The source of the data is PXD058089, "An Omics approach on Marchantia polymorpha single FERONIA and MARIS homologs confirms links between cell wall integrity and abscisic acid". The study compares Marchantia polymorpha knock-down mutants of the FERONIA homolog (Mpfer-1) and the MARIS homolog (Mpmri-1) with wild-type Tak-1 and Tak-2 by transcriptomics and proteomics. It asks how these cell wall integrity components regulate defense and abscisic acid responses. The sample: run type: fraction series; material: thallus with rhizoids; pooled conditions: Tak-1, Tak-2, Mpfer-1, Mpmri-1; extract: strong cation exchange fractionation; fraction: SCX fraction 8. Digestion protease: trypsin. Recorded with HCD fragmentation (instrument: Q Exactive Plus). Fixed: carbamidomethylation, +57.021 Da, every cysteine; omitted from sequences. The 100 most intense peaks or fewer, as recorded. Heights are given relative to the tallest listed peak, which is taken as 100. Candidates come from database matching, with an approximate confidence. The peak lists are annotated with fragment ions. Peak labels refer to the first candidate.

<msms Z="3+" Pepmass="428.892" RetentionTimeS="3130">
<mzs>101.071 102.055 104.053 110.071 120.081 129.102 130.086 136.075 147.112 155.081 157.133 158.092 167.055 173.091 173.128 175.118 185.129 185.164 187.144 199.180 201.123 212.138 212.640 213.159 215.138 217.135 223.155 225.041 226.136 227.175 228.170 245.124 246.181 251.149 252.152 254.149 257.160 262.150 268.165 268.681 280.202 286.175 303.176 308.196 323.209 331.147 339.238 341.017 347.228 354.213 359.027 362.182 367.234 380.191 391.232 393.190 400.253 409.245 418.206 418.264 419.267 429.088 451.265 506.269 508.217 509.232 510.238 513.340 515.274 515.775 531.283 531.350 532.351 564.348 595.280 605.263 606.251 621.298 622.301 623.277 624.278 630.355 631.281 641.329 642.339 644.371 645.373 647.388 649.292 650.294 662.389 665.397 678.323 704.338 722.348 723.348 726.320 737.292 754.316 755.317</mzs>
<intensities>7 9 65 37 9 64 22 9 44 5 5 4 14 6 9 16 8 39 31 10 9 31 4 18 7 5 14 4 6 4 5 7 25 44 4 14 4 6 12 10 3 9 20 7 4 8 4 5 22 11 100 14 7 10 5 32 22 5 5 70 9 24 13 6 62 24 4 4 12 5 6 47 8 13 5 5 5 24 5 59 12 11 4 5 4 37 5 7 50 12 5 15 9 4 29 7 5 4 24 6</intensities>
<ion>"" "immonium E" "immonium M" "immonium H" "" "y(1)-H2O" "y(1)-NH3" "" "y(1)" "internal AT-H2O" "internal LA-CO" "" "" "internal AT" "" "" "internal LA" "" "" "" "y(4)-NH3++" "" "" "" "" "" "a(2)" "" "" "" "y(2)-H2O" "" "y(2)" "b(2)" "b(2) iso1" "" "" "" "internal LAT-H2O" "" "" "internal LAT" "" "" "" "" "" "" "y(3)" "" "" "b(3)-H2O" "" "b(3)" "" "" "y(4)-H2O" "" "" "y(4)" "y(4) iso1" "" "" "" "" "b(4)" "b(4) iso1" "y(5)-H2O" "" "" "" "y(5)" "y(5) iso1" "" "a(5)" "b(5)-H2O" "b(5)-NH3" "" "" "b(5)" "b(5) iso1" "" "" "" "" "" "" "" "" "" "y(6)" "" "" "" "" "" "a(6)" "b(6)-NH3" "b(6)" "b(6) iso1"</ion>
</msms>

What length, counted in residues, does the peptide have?
Length: 11 residues.

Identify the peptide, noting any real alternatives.
1) HLEENMLATVK: 0.99
Probable second peptide in the scan: AGKPPITIDMSR/3 at m/z 429.24, with 175.118 [y(1)], 257.160 [b(3)], 262.150 [y(2)], 354.213 [b(4)], 393.190 [y(3)], 451.265 [b(5)], 508.217 [y(4)], 564.348 [b(6)], 621.298 [y(5)], 665.397 [b(7)], 722.348 [y(6)]